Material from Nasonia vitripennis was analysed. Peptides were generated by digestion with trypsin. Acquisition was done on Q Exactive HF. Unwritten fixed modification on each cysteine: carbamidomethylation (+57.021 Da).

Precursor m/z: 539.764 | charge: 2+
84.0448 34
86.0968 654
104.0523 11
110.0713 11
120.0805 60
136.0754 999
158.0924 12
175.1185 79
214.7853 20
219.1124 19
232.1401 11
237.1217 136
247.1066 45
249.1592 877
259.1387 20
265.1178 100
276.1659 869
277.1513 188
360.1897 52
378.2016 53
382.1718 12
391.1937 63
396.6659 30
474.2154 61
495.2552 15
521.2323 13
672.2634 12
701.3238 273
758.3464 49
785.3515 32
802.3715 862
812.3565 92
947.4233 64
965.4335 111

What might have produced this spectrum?
* LYTYFDTR, probability 0.99

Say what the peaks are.
y1 175.1185, y2 276.1659, y3 391.1937, y5 701.3238, y6 802.3715, y7 965.4335, b2 277.1513, b3 378.2016, y1-17 158.0924, y2-17 259.1387, y4-17 521.2323, y7-18 947.4233, y7-18^2 474.2154, b3-18 360.1897, b6-18 785.3515, a2 249.1592, int(YT-28) 237.1217, int(YT-18) 247.1066, int(YT) 265.1178, L/I immonium 86.0968, F immonium 120.0805, Y immonium 136.0754

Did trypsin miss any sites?
None present.

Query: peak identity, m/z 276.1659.
That peak, m/z 276.1659, is y2: the last 2 residues (TR), charge 1+.